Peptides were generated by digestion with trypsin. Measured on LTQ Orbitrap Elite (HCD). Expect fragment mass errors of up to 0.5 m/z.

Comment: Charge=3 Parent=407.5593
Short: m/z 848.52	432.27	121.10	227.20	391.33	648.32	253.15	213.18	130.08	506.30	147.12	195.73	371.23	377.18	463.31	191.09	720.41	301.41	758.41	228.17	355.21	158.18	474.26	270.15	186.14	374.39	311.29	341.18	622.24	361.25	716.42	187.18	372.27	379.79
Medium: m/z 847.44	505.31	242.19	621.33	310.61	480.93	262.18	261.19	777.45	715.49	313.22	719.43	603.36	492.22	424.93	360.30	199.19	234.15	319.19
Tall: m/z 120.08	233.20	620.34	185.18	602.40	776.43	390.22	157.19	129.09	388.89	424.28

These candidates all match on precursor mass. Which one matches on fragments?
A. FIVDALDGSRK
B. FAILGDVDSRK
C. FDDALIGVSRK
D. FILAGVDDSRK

Answer: D, FILAGVDDSRK.

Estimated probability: 99%
Peaks accounted for:
m/z 147.12: y1
m/z 390.22: y3
m/z 195.73: y3(2+)
m/z 505.31: y4
m/z 253.15: y4(2+)
m/z 620.34: y5
m/z 310.61: y5(2+)
m/z 719.43: y6
m/z 360.30: y6(2+)
m/z 776.43: y7
m/z 388.89: y7(2+)
m/z 847.44: y8
m/z 424.28: y8(2+)
m/z 480.93: y9(2+)
m/z 261.19: b2
m/z 374.39: b3
m/z 301.41: b6(2+)
m/z 129.09: y1-H2O
m/z 758.41: y7-H2O
m/z 233.20: a2
m/z 120.08: Imm-F
m/z 391.33: y3+i
m/z 506.30: y4+i
m/z 621.33: y5+i
m/z 720.41: y6+i
m/z 777.45: y7+i
m/z 848.52: y8+i